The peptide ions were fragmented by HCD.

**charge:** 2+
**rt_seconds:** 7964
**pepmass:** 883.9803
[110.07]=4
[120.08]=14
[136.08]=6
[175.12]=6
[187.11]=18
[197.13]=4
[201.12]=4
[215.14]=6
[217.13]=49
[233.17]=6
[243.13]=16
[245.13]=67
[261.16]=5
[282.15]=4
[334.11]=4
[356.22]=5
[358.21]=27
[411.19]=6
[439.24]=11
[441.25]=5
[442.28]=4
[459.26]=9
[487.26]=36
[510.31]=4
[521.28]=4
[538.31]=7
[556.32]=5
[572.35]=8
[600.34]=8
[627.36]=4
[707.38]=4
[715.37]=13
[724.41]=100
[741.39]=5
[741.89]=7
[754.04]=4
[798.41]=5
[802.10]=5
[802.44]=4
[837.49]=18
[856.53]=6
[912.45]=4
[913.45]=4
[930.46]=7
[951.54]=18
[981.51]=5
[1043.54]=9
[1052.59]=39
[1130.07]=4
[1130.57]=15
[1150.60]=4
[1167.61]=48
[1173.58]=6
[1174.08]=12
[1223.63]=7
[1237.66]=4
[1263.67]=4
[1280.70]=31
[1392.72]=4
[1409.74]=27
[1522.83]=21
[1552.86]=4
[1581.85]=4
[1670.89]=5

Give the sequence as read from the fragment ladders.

Neutral precursor mass: 1765.946 Da, from m/z 883.9803 at charge 2+.

Reading from the C-terminal end, the y series starts at water plus a proton (19.018):
y2 187.11: +168.09 = a gap, perhaps A + P
y4 442.28: +255.17 = a gap, perhaps R + V
y5 556.32: +114.04 = N
y6 627.36: +71.04 = A
y7 724.41: +97.05 = P
y8 837.49: +113.08 = L/I
y9 951.54: +114.05 = N
y10 1052.59: +101.05 = T
y11 1167.61: +115.02 = D
y12 1280.70: +113.09 = L/I
y13 1409.74: +129.04 = E
y14 1522.83: +113.09 = L/I
Going from the last y ion to the whole peptide (MH+): 244.12 = a gap, perhaps F + P, or L/I + M

The b series is read from the N-terminus and starts from a proton (1.007):
b2 245.13: +244.12 = a gap, perhaps F + P, or L/I + M
b3 358.21: +113.08 = L/I
b4 487.26: +129.05 = E
b5 600.34: +113.08 = L/I
b6 715.37: +115.03 = D
b8 930.46: +215.09 = a gap, perhaps N + T, or Q + S
b9 1043.54: +113.08 = L/I

That gives <gap 244.12>LELDTNLPAN<gap 255.17><gap 168.09>; these steps do not settle the rest. Read L as L or I.

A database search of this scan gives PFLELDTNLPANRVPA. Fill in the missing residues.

- PF: calculated 244.121, observed 244.12
- RV: calculated 255.170, observed 255.17
- PA: calculated 168.090, observed 168.09
Whole peptide: calculated 1765.936 Da, measured 1765.946.

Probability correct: 0.99
Peak identities: 187.11 (y_2); 442.28 (y_4); 556.32 (y_5); 627.36 (y_6); 724.41 (y_7); 837.49 (y_8); 951.54 (y_9); 1052.59 (y_10); 1167.61 (y_11); 1280.70 (y_12); 1409.74 (y_13); 1522.83 (y_14); 245.13 (b_2); 358.21 (b_3); 487.26 (b_4); 600.34 (b_5); 715.37 (b_6); 930.46 (b_8); 1043.54 (b_9); 741.39 (b_13++); 707.38 (y_7-NH3); 1263.67 (y_12-NH3); 1392.72 (y_13-NH3); 798.41 (b_7-H2O); 912.45 (b_8-H2O); 217.13 (a_2); 459.26 (a_4); 572.35 (a_5); 197.13 (int(VP)); 215.14 (int(LE-CO)); 233.17 (int(FL-CO)); 243.13 (int(LE)); 261.16 (int(FL)); 356.22 (int(LEL)); 439.24 (int(PANR)); 538.31 (int(PANRV)); 120.08 (imm F); 741.89 (b_13++ isotope)